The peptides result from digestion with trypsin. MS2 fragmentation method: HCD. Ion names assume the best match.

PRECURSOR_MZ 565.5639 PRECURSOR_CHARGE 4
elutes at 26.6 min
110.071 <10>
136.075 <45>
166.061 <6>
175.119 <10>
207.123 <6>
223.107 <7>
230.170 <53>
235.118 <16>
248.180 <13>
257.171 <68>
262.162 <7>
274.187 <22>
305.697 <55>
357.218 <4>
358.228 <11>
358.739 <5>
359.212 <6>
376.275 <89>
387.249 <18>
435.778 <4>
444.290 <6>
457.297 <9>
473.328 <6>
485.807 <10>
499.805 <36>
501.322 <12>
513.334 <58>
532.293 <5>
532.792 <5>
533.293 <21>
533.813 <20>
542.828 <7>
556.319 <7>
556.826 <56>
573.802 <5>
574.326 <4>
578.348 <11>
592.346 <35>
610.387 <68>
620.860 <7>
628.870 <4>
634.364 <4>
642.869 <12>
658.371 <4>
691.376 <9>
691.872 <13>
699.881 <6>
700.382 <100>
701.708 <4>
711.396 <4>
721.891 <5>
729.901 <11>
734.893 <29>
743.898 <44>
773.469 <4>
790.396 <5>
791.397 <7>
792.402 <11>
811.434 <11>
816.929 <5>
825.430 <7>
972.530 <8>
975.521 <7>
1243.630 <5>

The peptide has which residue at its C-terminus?
Lysine, K.

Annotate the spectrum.
mz,ion
376.275,y1
513.334,y2
257.171,y2++
610.387,y3
305.697,y3++
359.212,b1
358.739,b2++
387.249,b3++
435.778,b4++
499.805,b5++
556.826,b6++
592.346,b7++
642.869,b8++
700.382,b9++
743.898,b10++
825.430,b11++
1243.630,y9-H2O
691.376,b9-H2O++
691.872,b9-NH3++
734.893,b10-H2O++
207.123,PH-CO internal
235.118,PH internal
110.071,imm. H
136.075,imm. Y
230.170,whole tag

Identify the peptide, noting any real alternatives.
{"(+229.16)-EK(+229.16)GPQNATDSYPHK(+229.16)": "99%"}

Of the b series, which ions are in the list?
b1, b2, b3, b4, b5, b6, b7, b8, b9, b10 and b11.

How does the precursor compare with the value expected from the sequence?
The calculated value is m/z 565.5639, and the resulting error is +0.1 ppm.

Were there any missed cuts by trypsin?
After K2; 1 in total.

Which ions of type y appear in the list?
y1, y2 and y3.